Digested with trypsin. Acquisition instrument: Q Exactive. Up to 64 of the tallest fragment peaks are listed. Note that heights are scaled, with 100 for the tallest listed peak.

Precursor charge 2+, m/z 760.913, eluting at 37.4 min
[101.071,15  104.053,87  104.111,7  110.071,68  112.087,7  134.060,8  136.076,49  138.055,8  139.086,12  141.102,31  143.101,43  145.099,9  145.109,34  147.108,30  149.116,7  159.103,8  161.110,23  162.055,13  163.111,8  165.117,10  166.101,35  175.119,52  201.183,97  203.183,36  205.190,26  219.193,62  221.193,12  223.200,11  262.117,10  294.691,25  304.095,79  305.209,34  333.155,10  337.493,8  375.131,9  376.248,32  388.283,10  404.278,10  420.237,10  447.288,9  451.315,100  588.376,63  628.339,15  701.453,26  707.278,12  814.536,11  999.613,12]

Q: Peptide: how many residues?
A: 11 residues.

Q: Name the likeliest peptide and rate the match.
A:
  DGMAFNALIHK[iTRAQ8plex] - almost certain

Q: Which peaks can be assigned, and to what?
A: {"104.053": "immonium M", "110.071": "immonium H", "304.095": "b3", "305.209": "cleaved tag", "333.155": "int(AFN)", "375.131": "b4", "451.315": "y1", "588.376": "y2", "701.453": "y3", "707.278": "b7", "814.536": "y4", "999.613": "y6"}

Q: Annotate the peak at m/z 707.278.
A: Ion b7 is the peak at m/z 707.278: the first 7 residues (DGMAFNA), charge 1+.

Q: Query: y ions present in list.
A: y1, y2, y3, y4 and y6.

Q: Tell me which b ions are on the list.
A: b3, b4 and b7.

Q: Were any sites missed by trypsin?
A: None were missed.